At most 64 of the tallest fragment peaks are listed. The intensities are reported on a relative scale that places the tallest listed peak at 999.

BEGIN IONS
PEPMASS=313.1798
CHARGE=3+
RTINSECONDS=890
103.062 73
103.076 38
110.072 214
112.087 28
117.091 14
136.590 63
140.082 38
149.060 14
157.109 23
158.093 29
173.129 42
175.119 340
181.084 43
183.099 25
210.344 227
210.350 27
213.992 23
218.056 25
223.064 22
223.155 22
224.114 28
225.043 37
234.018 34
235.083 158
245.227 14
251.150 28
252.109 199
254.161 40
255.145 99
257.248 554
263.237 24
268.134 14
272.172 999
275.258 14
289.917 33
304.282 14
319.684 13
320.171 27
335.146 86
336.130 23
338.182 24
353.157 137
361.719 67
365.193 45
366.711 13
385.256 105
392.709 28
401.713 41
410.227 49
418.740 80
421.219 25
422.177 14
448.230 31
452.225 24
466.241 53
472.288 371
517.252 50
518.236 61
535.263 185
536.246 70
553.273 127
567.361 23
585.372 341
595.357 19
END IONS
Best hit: TNHLSLPR (almost certain)
Modifications: none | Formula: C40H68N14O12 | Calculated monoisotopic mass: 936.5141 Da | Precursor mass error: +3.7 ppm | Matched intensity: 69% | Cleavages seen: 7 of 7 | Protein match: Histone-lysine N-methyltransferase 2B (KMT2B, Q9UMN6) | Location: 699-706 | Organism: Homo sapiens | Measured neutral mass: 936.518 Da | Residues the ladder does not order: none
Peak annotations: 175.119 = y1; 272.172 = y2; 136.590 = y2(2+); 385.256 = y3; 472.288 = y4; 585.372 = y5; 361.719 = y6(2+); 418.740 = y7(2+); 353.157 = b3; 466.241 = b4; 553.273 = b5; 157.109 = y1-H2O; 158.093 = y1-NH3; 254.161 = y2-H2O; 255.145 = y2-NH3; 567.361 = y5-H2O; 410.227 = y7-NH3(2+); 335.146 = b3-H2O; 336.130 = b3-NH3; 448.230 = b4-H2O; 535.263 = b5-H2O; 536.246 = b5-NH3; 268.134 = b5-H2O(2+); 223.155 = internal-HL-CO; 224.114 = internal-NH-CO; 251.150 = internal-HL; 252.109 = internal-NH; 320.171 = internal-HLS-H2O; 338.182 = internal-HLS; 365.193 = internal-NHL; 452.225 = internal-NHLS; 110.072 = immonium H; 112.087 = immonium R-NH3

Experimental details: Species of origin: Homo sapiens. The study maps SUMOylation sites across the human proteome with a K0-SUMO enrichment strategy and examines co-modification with phosphorylation. U2OS cells were analysed in four replicates under control conditions and, as indicated by the CI label, after inhibition of cyclin-dependent kinases. Each sample was measured unfractionated and as seven fractions. Recorded for this sample: strain: U2OS; material: cells; extract: SUMO-modified peptides enriched; method: Q Exactive HF, fractionated; fraction: fraction 5. Protein cleavage by trypsin. Spectra were acquired by HCD fragmentation.